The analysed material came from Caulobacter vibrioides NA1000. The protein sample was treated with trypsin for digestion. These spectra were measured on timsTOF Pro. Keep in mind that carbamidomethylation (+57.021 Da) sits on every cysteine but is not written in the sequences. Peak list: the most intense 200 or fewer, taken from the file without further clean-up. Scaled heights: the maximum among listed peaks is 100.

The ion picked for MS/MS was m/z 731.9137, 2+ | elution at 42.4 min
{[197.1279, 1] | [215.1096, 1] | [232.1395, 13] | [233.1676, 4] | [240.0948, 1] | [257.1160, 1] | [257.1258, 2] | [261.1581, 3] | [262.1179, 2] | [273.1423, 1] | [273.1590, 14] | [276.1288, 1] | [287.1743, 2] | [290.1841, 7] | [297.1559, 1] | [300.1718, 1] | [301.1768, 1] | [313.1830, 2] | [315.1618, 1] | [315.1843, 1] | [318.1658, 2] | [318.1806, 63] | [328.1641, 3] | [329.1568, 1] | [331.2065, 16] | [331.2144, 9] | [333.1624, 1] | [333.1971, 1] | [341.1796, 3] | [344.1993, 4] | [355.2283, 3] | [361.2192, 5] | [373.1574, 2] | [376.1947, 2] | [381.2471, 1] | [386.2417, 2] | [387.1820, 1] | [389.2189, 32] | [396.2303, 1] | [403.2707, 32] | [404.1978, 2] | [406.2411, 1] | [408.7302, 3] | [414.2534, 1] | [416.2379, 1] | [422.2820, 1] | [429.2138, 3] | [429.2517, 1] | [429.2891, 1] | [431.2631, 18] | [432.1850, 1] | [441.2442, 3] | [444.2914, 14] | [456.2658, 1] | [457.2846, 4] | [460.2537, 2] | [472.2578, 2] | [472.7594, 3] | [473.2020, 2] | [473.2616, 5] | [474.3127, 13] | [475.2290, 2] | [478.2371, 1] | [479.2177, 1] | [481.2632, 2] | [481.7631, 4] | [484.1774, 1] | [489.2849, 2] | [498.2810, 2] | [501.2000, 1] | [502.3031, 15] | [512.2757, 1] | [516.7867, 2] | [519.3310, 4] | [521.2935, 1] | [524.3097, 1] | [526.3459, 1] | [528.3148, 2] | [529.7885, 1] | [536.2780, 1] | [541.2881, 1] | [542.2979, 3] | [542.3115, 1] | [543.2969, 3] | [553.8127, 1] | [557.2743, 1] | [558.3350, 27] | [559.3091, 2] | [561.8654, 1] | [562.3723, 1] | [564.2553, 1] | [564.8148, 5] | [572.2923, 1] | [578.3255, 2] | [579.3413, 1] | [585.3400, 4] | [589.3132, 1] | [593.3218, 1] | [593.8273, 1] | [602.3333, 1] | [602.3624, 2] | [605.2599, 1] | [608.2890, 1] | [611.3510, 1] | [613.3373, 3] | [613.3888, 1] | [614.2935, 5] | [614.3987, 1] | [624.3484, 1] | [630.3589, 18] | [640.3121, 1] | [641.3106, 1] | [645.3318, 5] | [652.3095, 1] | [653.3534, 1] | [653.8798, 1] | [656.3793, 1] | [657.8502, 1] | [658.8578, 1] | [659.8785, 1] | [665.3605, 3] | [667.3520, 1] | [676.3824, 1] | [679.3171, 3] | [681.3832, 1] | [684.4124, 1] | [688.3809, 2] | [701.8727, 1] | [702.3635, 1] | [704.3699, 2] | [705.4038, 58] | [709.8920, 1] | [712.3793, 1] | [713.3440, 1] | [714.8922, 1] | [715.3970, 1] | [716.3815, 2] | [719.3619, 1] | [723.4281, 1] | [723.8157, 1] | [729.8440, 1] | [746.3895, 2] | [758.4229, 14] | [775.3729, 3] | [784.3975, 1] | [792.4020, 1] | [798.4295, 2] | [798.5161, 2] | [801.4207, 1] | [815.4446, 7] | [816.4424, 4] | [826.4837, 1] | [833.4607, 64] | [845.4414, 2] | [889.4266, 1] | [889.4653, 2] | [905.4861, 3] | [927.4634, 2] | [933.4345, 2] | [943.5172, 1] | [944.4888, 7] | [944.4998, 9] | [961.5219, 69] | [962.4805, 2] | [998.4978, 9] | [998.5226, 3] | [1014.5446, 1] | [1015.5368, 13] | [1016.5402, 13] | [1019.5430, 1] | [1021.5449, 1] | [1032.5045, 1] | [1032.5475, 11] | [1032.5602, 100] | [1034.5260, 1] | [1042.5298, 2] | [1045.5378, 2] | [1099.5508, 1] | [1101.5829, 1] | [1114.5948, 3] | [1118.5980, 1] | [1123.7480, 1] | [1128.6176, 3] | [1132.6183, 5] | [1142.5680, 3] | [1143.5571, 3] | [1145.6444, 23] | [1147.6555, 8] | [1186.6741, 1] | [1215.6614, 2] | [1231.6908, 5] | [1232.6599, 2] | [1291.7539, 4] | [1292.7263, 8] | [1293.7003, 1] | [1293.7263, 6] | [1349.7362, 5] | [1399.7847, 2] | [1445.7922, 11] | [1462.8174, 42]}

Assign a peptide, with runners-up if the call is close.
IGFIAQQFNLVGR, 99%

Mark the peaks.
215.11 → y2-NH3
232.14 → y2
257.13 → int QQ
261.16 → int FI
262.12 → int FN
290.18 → a3
300.17 → b3-H2O
318.18 → b3
328.16 → int AQQ
331.21 → y3
389.22 → int GFIA
403.27 → a4
431.26 → b4
441.24 → int IAQQ
444.29 → y4
460.25 → int FIAQ
472.76 → y8-NH3²⁺
475.23 → int AQQF
481.26 → y8²⁺
502.30 → b5
516.79 → y9²⁺
558.34 → y5
564.81 → y10-NH3²⁺
602.36 → a6
613.34 → b6-NH3
630.36 → b6
688.38 → y6-NH3
705.40 → y6
758.42 → b7
833.46 → y7
905.49 → b8
944.50 → y8-NH3
961.52 → y8
1015.54 → y9-NH3
1016.54 → y9-NH3 isotope
1019.54 → b9
1032.56 → y9
1114.59 → b10-H2O
1128.62 → y10-NH3
1132.62 → b10
1145.64 → y10
1231.69 → b11
1292.73 → y11
1293.73 → y11 isotope
1349.74 → y12
1462.82 → precursor

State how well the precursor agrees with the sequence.
Against the calculated m/z of 731.9119, the error is +2.5 ppm.

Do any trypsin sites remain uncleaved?
Zero missed sites.

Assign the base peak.
Ion: y9. m/z: 1032.5602. Corresponds to the last 9 residues (AQQFNLVGR), charge 1+.

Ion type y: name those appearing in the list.
y2, y3, y4, y5, y6, y7, y8, y9, y10, y11 and y12.